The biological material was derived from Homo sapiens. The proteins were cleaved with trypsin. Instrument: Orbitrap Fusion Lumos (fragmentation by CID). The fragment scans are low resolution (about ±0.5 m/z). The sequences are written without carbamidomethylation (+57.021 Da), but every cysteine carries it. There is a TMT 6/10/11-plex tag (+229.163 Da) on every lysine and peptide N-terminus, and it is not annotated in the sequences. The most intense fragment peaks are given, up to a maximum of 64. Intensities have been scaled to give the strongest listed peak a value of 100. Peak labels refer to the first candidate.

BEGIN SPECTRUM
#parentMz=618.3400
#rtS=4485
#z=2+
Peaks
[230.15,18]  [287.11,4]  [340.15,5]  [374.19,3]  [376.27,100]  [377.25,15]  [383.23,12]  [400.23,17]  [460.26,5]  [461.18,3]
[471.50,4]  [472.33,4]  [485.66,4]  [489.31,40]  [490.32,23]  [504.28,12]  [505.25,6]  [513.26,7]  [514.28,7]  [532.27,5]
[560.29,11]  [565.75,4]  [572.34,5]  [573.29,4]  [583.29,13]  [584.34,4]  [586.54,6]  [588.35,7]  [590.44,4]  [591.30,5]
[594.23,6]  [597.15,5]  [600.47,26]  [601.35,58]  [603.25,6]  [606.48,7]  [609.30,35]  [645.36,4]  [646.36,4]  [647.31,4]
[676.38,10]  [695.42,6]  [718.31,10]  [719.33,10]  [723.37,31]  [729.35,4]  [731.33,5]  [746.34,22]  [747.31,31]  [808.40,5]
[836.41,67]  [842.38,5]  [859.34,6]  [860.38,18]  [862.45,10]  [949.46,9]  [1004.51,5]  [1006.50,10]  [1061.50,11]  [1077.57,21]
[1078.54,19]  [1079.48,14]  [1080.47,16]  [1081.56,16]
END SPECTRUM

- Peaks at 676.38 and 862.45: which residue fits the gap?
  Measured gap 186.07 versus residue mass 186.08: a match to tryptophan (W).

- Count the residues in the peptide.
  Length: 9 residues.

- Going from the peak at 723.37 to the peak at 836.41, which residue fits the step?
  The gap is 113.04, which matches leucine or isoleucine (L/I), residue mass 113.08.

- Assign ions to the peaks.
  y4+ at 400.23, y5+ at 513.26, y6+ at 676.38, y7+ at 862.45, y8+ at 949.46, b1+ at 287.11, b2+ at 374.19, b3+ at 560.29, b4+ at 723.37, b5+ at 836.41, b7+ at 1004.51, b8+ at 1061.50, y4-NH3+ at 383.23, a3+ at 532.27, a4+ at 695.42, a5+ at 808.40, precursor-H2O++ at 609.30

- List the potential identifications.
  1. GSWYLPAGR	99%